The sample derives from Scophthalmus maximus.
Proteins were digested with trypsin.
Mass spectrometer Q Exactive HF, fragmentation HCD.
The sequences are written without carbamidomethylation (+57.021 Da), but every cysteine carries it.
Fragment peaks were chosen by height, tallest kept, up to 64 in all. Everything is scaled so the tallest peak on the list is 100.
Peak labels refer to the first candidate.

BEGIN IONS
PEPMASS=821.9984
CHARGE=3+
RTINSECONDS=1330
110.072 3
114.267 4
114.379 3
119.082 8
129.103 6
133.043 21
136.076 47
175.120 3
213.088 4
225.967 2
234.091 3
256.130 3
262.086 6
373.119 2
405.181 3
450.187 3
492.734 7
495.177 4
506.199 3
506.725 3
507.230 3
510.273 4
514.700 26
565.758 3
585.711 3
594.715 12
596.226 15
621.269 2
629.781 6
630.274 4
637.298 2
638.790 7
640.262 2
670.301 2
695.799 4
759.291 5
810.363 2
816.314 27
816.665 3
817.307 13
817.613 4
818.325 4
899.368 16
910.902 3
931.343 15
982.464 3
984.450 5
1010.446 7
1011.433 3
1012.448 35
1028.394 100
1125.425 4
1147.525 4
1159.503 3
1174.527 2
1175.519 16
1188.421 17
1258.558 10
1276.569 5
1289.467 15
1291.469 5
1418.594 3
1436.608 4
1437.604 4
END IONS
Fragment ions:
175.120 → y1 +R
495.177 → y3 +CC
596.226 → y4 +T
759.291 → y5 +Y
816.314 → y6 +G
931.343 → y7 +D
1028.394 → y8 +P
514.700 → y8^2+
1188.421 → y9 +C
594.715 → y9^2+
1289.467 → y10 +T
510.273 → b5
670.301 → b6 +C
899.368 → b8 +DN
450.187 → b8^2+
1012.448 → b9 +L
506.725 → b9^2+
1175.519 → b10 +Y
1276.569 → b11 +T
638.790 → b11^2+
1436.608 → b12 +C
585.711 → y9-H2O^2+
256.130 → b3-H2O
1258.558 → b11-H2O
629.781 → b11-H2O^2+
630.274 → b11-NH3^2+
1418.594 → b12-H2O
1147.525 → a10
213.088 → internal PD
234.091 → internal TC-CO
262.086 → internal TC
373.119 → internal CPD
110.072 → imm H
133.043 → imm C(cam)
136.076 → imm Y
507.230 → b9^2+ isotope
1437.604 → b12 isotope
Peptide: SSVVHCDNLYTCPDGYTCCR (confident)
Modified residues: only the fixed ones | Elemental formula: C99H150N30O36S4 | Monoisotopic mass: 2462.9712 Da | Mass error: +0.9 ppm | Explained intensity: 81% | Bond coverage: 13 of 19 | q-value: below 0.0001 | Measured neutral mass: 2462.973 Da